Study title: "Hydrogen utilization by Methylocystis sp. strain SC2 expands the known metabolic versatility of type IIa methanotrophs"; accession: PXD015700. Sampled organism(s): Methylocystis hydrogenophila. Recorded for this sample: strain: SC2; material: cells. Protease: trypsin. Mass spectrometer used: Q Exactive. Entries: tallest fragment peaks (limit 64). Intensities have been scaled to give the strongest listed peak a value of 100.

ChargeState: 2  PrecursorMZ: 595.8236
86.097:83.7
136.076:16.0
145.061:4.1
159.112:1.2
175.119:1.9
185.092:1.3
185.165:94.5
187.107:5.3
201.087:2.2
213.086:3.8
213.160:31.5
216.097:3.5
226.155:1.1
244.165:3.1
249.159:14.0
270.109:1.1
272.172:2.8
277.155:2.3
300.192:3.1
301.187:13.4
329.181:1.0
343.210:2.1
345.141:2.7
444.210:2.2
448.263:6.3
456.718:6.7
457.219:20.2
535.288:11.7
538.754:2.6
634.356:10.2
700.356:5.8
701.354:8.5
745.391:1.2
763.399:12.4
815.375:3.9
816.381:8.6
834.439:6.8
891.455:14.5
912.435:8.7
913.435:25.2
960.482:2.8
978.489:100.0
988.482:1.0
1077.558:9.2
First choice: IVSGAEVSFGPK
Reliability: high
Calculated mass: 1189.6343 Da
Precursor mass error: -1.4 ppm
Matched intensity: 74%
Stretches of unproven order: S8-F9, P11-K12
Fragment ions: y10 at 978.489; a2 at 185.165; Imm-L/I at 86.097; b2 at 213.160; y9 at 891.455; y3 at 301.187; y7 at 763.399; y5 at 535.288; y6 at 634.356; y11 at 1077.558; y8 at 834.439; internal VS at 187.107; internal SG at 145.061; internal SGA at 216.097; b3 at 300.192; y2 at 244.165; y10-H2O at 960.482; internal SGAE at 345.141; internal AE at 201.087; y7-H2O at 745.391; internal VS-CO at 159.112; y2-H2O at 226.155